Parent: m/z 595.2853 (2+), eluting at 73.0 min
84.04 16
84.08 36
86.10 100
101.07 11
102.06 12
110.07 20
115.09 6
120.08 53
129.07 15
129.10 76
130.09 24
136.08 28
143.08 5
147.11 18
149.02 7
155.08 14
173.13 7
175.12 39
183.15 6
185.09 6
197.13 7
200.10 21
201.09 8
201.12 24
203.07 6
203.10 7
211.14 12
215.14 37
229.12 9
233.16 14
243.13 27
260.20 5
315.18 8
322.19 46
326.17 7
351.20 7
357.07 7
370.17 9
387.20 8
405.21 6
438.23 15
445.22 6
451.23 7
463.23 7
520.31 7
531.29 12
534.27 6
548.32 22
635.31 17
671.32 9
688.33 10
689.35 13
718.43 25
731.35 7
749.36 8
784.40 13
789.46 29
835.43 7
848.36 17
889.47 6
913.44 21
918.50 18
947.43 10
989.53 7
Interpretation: LEVC(+57.02)SYSGFK
Estimated probability: 0.90
Mods: carbamidomethylation on C4 | Calculated mass: 1188.5485 Da | Error: +6.3 ppm | Explained intensity: 45% | Bonds covered: 6 of 9 | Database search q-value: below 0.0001 | Source protein: Large ribosomal subunit protein eL24 (G4VLF7) | Protein positions: 3-12 | Organism: Schistosoma mansoni | Neutral mass: 1188.556 Da
What each peak is:
- 84.04: immonium E-18
- 84.08: immonium K-17
- 86.10: immonium L/I
- 102.06: immonium E
- 120.08: immonium F
- 129.10: y1-18
- 130.09: y1-17
- 136.08: immonium Y
- 147.11: y1
- 215.14: a2
- 243.13: b2
- 351.20: y3
- 438.23: y4
- 688.33: y6
- 848.36: y7
- 947.43: y8
Likely also present: AGAAEAGLPLYR (2+, m/z 594.82): b2 129.07, y1 175.12, b3 200.10, y4 548.32, y6 718.43, y7 789.46, y8 918.50

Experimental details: The biological material was derived from Schistosoma mansoni. Conditions of this sample: material: male head; time: adult, 45 days after mouse infection; sex: male. The digest was prepared with trypsin.